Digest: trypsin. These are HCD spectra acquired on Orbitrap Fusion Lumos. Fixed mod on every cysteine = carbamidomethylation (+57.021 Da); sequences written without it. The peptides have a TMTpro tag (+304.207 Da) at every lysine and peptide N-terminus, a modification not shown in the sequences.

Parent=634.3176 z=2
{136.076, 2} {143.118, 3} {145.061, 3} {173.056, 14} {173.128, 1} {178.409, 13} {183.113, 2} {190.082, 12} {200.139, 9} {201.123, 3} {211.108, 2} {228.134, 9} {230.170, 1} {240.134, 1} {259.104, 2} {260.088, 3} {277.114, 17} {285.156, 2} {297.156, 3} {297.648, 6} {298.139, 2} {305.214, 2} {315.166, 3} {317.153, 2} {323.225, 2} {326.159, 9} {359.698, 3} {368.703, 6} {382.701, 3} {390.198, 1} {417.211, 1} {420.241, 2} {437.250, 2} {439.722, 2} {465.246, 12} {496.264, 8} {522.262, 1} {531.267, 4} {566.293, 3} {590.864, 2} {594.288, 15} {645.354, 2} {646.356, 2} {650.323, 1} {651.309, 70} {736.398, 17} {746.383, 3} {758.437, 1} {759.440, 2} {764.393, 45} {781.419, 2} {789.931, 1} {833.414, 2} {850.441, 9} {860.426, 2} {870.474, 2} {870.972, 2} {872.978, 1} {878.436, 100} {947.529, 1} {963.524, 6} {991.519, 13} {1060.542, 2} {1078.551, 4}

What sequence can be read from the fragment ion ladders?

The precursor ion at m/z 634.3176 carries charge 2+, so its neutral mass is 1266.621 Da.

y series, read from the C-terminus, beginning at water plus a proton (19.018):
y2 190.082: +171.064 = a gap consistent with G + N
y3 277.114: +87.032 = S
y4 390.198: +113.084 = L/I
Going from the last y ion to the whole peptide (MH+): 877.43 = an open gap

b series, N-terminal residue first, counted from a proton (1.007):
b1 465.246: +464.239 = C(+57.02) with the terminal +304.21
b2 594.288: +129.042 = E
b3 651.309: +57.021 = G
b4 764.393: +113.084 = L/I
b5 878.436: +114.043 = N
b6 991.519: +113.083 = L/I
b7 1078.551: +87.032 = S
Delta (MH+ - H2O - last b): 171.07 = a gap consistent with G + N

What the steps support is CEGLNLS[gap 171.064]; they leave the rest open. L stands for leucine or isoleucine, which have the same mass.

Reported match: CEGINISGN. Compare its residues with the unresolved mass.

171.064: GN, 171.064 by calculation
Calculated mass 1266.620 Da; observed 1266.621 Da.

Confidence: 0.99
Explained peaks: y2 = 190.08, y3 = 277.11, y4 = 390.20, b1 = 465.25, b2 = 594.29, b3 = 651.31, b4 = 764.39, b5 = 878.44, b6 = 991.52, b7 = 1078.55, y2-NH3 = 173.06, y3-H2O = 259.10, y3-NH3 = 260.09, b4-H2O = 746.38, b5-H2O = 860.43, b7-H2O = 1060.54, a1 = 437.25, a2 = 566.29, a4 = 736.40, a5 = 850.44, a6 = 963.52, SG internal = 145.06, IS-CO internal = 173.13, IS-H2O internal = 183.11, IN-CO internal = 200.14, IS internal = 201.12, IN internal = 228.13, GIN internal = 285.16, NIS-H2O internal = 297.16, NIS internal = 315.17, tag ion = 305.21